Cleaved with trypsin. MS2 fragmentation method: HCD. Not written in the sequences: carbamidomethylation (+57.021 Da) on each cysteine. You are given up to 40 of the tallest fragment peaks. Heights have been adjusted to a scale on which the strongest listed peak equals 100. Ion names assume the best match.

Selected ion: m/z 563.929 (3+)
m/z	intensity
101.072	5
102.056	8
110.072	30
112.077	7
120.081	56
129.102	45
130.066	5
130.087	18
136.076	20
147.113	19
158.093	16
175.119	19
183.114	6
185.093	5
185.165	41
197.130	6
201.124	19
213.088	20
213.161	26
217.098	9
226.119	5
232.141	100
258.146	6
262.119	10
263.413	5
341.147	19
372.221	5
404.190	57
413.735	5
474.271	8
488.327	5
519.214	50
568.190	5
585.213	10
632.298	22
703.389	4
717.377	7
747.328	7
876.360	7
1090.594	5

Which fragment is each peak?
175.119,y(1) +R
232.141,y(2) +G
404.190,y(4) +GD
519.214,y(5) +D
632.298,y(6) +L
747.328,y(7) +D
213.161,b(2) +LV
474.271,b(4) +FN
158.093,y(1)-NH3
185.165,a(2)
185.093,PD-CO internal
213.088,PD internal
262.119,FN internal
341.147,PDQ internal
585.213,PDQED internal
101.072,imm(Q)
102.056,imm(E)
120.081,imm(F)

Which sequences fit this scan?
LVFNPDQEDLDGDGR
Confidence in the match: 0.99
Lower-ranked matches: -

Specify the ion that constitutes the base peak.
At m/z 232.141: y(2), corresponding to the last 2 residues (GR), charge 1+.

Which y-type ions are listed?
y1, y2, y4, y5, y6 and y7.

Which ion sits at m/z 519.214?
m/z: 519.214 | Ion: y(5) | Description: the last 5 residues (DGDGR), charge 1+